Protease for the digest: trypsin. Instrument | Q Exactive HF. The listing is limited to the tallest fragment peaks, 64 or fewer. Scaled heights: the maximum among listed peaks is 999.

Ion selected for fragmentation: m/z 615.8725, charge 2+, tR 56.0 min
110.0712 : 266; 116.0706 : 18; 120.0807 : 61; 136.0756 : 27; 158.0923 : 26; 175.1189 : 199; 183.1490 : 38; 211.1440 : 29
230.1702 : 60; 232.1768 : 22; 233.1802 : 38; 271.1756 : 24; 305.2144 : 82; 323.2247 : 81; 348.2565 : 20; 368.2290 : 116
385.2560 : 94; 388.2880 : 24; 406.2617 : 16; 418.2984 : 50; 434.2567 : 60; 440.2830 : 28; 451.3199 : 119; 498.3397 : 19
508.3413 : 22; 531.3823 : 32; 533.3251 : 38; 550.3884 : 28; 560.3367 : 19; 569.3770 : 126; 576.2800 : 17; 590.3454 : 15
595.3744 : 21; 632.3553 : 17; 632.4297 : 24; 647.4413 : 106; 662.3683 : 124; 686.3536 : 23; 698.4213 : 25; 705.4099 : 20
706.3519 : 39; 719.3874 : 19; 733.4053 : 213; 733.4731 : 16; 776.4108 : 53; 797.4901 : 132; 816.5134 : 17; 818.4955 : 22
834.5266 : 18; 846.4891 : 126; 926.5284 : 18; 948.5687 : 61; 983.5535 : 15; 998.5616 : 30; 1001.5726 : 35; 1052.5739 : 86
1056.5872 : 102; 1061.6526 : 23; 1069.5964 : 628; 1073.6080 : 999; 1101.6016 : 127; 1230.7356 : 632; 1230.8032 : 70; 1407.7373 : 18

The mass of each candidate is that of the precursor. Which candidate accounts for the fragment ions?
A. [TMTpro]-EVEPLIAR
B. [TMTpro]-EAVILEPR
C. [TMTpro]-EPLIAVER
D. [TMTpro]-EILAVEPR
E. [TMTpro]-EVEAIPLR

Candidate E. Matched b and y fragment ions: 7 for A, 3 for B, 3 for C, 3 for D and 11 for E.

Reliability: 99%
What each peak is: y(1)-NH3 at 158.0923, y(1) at 175.1189, y(2)-NH3 at 271.1756, intact tag at 305.2144, y(3)-NH3 at 368.2290, y(3) at 385.2560, a(1) at 406.2617, b(1) at 434.2567, y(4) at 498.3397, b(2) at 533.3251, y(5) at 569.3770, b(3) at 662.3683, y(6) at 698.4213, a(4) at 705.4099, b(4) at 733.4053, y(7) at 797.4901, a(5) at 818.4955, b(5) at 846.4891, parent at 1230.7356
Another precursor seems to contribute: [TMTpro]-IITTTNLHPVK[TMTpro], charge 3, m/z 615.72; its peaks: y(1) at 451.3199, b(2) at 531.3823, y(2) at 550.3884, b(3) at 632.4297, y(3) at 647.4413, b(4) at 733.4731, b(5) at 834.5266, b(6) at 948.5687, b(7) at 1061.6526